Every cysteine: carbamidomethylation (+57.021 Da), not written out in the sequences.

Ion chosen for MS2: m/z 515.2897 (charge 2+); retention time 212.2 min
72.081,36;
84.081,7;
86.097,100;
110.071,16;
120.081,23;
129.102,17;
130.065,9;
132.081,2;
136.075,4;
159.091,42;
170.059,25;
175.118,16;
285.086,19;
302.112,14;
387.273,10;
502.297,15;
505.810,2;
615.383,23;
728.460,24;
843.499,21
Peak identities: y1 +R (175.12); y3 +IV (387.27); y4 +D (502.30); y5 +I (615.38); y6 +L (728.46); y7 +D (843.50); b2 +WD (302.11); V immonium (72.08); L/I immonium (86.10); W immonium (159.09)
Suggested sequence: WDLIDIVR (secure, 99%)
Molecular formula: C48H76N12O13
Protein: Exodeoxyribonuclease I (sbcB, Q88N51)

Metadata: The sample originates from Pseudomonas putida KT2440. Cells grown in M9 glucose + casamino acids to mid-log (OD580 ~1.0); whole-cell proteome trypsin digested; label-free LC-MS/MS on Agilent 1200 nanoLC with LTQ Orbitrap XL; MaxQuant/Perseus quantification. Proteins were digested with trypsin. The data come from LTQ Orbitrap XL.